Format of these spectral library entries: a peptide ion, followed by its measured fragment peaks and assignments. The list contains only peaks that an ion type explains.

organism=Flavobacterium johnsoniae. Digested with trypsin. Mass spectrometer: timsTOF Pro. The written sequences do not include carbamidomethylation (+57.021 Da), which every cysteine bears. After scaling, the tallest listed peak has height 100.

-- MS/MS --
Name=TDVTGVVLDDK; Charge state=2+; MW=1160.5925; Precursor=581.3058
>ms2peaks
217.079   12 = b2
316.151   20 = b3
589.321   27 = y5
672.351   11 = b7
745.411   73 = y7
846.453   100 = y8
945.530   83 = y9
1060.544   12 = y10
Probability: 0.99